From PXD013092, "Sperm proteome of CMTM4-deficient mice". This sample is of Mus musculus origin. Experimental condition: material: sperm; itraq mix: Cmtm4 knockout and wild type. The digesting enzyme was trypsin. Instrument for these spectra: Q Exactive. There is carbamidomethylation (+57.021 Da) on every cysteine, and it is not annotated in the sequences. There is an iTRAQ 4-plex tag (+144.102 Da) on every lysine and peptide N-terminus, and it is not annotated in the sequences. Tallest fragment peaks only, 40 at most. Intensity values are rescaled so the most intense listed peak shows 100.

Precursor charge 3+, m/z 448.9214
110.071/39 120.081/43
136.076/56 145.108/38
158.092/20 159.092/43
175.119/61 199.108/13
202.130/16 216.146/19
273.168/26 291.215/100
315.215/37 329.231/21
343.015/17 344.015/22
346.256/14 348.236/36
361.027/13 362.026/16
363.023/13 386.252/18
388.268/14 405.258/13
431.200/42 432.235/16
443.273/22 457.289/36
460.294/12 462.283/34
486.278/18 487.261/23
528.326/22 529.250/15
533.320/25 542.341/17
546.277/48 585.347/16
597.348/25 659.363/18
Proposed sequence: ALQASALNAWR, 99%
Theoretical neutral mass: 1343.7432 Da
Precursor mass error: -0.6 ppm
Source protein: Fructose-bisphosphate aldolase C (Aldoc, P05063)
Protein positions: 305-315
Species: Mus musculus
Neutral mass: 1343.742 Da
Residues the ladder does not order: S5-A6, A9-W10
Matched peaks: 145.108 tag ion, 158.092 y(1)-17, 159.092 immonium W, 175.119 y(1), 216.146 b(1), 329.231 b(2), 432.235 y(3), 457.289 b(3), 528.326 b(4), 529.250 y(4)-17, 546.277 y(4), 597.348 b(5)-18, 659.363 y(5)